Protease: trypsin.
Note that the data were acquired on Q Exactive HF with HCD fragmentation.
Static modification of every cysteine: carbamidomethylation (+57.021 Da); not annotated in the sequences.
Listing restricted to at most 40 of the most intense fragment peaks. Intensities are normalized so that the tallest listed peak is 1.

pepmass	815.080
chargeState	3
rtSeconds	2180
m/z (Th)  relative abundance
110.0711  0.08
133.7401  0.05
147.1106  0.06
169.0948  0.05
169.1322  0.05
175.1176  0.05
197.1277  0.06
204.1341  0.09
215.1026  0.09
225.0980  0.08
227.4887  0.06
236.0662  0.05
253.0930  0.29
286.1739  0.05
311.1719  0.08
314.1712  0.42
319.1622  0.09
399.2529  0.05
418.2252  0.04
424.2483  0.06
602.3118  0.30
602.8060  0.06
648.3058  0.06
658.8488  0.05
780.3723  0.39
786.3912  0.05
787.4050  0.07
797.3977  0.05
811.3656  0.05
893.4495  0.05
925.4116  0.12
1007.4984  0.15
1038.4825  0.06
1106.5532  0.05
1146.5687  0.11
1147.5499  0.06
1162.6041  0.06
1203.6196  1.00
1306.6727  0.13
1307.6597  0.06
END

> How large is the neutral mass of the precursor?
Multiplying (m/z − 1.00728) by 3 gives a neutral mass of 2442.218 Da.

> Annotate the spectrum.
y1+ = 147.11, y2+ = 204.13, y3+ = 319.16, y4+ = 418.23, y11+ = 1162.60, y13+ = 1306.67, b2+ = 253.09, b6+ = 648.31, b7+ = 811.37, b8+ = 925.41, b9+ = 1038.48, a2+ = 225.10, int(VVN[Deamidated]) = 314.17, immonium H = 110.07

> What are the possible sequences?
DHPALNYNIVSGPPSHNIVVN[Deamidated]GK (0.98)

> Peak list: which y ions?
y1, y2, y3, y4, y11 and y13.

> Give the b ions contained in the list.
b2, b6, b7, b8 and b9.

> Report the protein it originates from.
Serine palmitoyltransferase 1 (SPTLC1, Q3MHG1), residues 76 to 98.